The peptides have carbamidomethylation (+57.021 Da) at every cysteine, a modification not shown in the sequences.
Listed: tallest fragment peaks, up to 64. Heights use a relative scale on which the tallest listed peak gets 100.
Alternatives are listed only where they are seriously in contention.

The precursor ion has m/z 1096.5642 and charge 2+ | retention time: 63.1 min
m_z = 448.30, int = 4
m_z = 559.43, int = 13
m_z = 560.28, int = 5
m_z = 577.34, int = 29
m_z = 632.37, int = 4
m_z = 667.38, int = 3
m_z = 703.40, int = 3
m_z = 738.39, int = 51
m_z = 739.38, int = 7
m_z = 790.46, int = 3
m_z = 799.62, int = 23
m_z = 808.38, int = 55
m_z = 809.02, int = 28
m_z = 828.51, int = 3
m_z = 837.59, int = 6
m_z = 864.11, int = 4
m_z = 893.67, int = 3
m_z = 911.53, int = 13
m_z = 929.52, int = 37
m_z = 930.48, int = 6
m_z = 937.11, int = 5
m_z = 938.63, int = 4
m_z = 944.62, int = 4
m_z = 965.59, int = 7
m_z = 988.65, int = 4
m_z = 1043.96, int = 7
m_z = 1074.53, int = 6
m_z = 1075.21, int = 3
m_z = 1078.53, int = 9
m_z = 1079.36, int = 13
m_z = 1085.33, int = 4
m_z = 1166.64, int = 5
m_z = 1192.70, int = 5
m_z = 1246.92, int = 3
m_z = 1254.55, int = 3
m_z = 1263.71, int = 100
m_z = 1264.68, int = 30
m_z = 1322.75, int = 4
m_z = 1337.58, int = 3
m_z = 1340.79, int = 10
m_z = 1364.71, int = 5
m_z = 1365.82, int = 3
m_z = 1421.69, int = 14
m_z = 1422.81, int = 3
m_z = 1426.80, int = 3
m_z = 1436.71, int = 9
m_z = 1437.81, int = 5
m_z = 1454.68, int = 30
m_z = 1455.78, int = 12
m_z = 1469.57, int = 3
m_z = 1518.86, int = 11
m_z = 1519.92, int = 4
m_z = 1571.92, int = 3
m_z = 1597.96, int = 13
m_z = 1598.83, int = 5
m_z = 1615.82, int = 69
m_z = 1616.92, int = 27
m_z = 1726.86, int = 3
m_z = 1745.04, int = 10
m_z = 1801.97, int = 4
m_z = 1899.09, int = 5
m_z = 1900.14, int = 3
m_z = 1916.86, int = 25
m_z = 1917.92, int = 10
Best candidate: VYGKEPPGTPPMTVPHLDTR (prob. 0.99)
Chemical formula: C98H154N26O29S
Calculated mass: 2191.1096 Da
Mass error: +1.9 ppm
Backbone bonds with an ion: 14 of 19
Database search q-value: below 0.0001
Species: Staphylococcus aureus
Neutral mass: 2191.114 Da
Fragment assignments: y11 = 1263.71 | y15 = 1615.82 | y15^2+ = 808.38 | y6 = 738.39 | b9 = 929.52 | y11 isotope = 1264.68 | b14 = 1454.68 | b5 = 577.34 | y15 isotope = 1616.92 | b18 = 1916.86 | y15-H2O^2+ = 799.62 | y13 = 1421.69 | b9-H2O = 911.53 | b5-H2O = 559.43 | b14 isotope = 1455.78 | y14 = 1518.86 | y16 = 1745.04 | b18 isotope = 1917.92 | b14-H2O = 1436.71 | y18^2+ = 965.59 | y6 isotope = 739.38 | y7 = 837.59 | b9 isotope = 930.48 | b18-H2O = 1899.09 | y10 = 1166.64 | y12 = 1364.71 | y17^2+ = 937.11 | b17 = 1801.97 | b4 = 448.30 | y11^2+ = 632.37 | y14 isotope = 1519.92 | y8 = 938.63 | a14 = 1426.80 | b8 = 828.51 | b12 = 1254.55 | y16-H2O = 1726.86 | b18-H2O isotope = 1900.14 | b13-H2O = 1337.58 | y12 isotope = 1365.82 | y13 isotope = 1422.81

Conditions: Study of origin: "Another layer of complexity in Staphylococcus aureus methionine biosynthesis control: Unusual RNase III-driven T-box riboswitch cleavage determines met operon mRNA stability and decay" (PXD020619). The sample was obtained from Staphylococcus aureus subsp. aureus str. Newman. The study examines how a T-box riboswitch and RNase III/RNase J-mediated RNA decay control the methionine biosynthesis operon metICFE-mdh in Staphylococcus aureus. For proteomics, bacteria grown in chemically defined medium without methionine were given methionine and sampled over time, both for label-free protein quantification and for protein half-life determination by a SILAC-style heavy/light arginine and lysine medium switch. The sample: strain: Newman; material: cells; medium: chemically defined medium without methionine; treatment: methionine addition after methionine deprivation; dose: 10 mM methionine; time: 240 min after methionine addition; method: Orbitrap Elite, label-free. The proteins had been digested by trypsin. MS2 fragmentation method: CID. MS2 resolution: low (0.5 m/z tolerance).